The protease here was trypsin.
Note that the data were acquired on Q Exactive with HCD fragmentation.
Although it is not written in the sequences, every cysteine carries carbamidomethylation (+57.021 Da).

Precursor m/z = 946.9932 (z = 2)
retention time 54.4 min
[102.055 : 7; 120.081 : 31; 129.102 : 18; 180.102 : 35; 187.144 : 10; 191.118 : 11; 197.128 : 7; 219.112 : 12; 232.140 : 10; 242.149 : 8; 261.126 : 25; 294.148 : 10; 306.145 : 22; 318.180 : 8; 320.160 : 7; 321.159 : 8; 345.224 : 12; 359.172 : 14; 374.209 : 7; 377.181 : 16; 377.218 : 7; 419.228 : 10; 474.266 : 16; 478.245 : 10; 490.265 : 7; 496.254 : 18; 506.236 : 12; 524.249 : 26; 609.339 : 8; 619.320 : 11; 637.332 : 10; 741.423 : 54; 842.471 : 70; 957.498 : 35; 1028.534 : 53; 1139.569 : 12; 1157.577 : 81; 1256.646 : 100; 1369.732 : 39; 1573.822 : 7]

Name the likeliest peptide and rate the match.
  AFTGFIVEADTPGIQ[+0.9840]IGR, probability 0.99

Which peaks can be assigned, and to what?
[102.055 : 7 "imm E"; 120.081 : 31 "imm F"; 129.102 : 18 "?"; 180.102 : 35 "?"; 187.144 : 10 "?"; 191.118 : 11 "a2"; 197.128 : 7 "?"; 219.112 : 12 "b2"; 232.140 : 10 "y2"; 242.149 : 8 "?"; 261.126 : 25 "?"; 294.148 : 10 "?"; 306.145 : 22 "int. FTG"; 318.180 : 8 "int. GFI"; 320.160 : 7 "b3"; 321.159 : 8 "?"; 345.224 : 12 "y3"; 359.172 : 14 "b4-H2O"; 374.209 : 7 "?"; 377.181 : 16 "b4"; 377.218 : 7 "?"; 419.228 : 10 "int. TGFI"; 474.266 : 16 "y4"; 478.245 : 10 "?"; 490.265 : 7 "?"; 496.254 : 18 "a5"; 506.236 : 12 "b5-H2O"; 524.249 : 26 "b5"; 609.339 : 8 "a6"; 619.320 : 11 "b6-H2O"; 637.332 : 10 "b6"; 741.423 : 54 "y7"; 842.471 : 70 "y8"; 957.498 : 35 "y9"; 1028.534 : 53 "y10"; 1139.569 : 12 "y11-H2O"; 1157.577 : 81 "y11"; 1256.646 : 100 "y12"; 1369.732 : 39 "y13"; 1573.822 : 7 "y15"]